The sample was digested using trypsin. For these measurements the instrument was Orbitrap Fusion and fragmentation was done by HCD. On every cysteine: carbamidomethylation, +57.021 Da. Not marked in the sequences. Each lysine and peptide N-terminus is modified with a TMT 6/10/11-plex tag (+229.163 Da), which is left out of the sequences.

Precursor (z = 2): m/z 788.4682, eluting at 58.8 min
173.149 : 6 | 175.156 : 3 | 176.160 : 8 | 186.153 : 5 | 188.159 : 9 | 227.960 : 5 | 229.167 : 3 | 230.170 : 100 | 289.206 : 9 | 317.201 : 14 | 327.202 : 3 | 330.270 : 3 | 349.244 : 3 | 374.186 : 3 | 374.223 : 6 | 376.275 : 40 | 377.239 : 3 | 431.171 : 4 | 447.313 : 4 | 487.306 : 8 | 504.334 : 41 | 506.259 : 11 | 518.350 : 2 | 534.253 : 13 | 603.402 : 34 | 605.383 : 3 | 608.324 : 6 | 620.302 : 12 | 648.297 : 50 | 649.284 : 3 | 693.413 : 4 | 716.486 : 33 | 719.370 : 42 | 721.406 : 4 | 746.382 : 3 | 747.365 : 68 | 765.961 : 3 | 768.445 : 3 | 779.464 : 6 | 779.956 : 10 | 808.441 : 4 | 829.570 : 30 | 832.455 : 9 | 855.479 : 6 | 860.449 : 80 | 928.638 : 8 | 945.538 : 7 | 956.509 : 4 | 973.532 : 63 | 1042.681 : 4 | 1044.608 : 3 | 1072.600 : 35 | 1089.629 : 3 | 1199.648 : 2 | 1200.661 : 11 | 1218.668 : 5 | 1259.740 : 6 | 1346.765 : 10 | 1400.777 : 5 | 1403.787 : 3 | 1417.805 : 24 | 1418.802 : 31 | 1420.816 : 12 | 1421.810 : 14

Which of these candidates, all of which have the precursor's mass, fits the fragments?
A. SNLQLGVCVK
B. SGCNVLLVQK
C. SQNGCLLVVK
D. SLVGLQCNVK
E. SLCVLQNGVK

Choice B, SGCNVLLVQK.

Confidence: firm, 99%
Annotation:
mz,ion
376.275,y1
504.334,y2
603.402,y3
716.486,y4
829.570,y5
928.638,y6
1042.681,y7
1259.740,y9
317.201,b1
374.223,b2
534.253,b3
648.297,b4
747.365,b5
860.449,b6
973.532,b7
1072.600,b8
1200.661,b9
487.306,y2-17
956.509,b7-17
289.206,a1
506.259,a3
620.302,a4
719.370,a5
832.455,a6
945.538,a7
1044.608,a8
779.464,parent-18(2+)
779.956,parent-17(2+)
327.202,int(NVL)
431.171,int(GCNV)
230.170,cleaved tag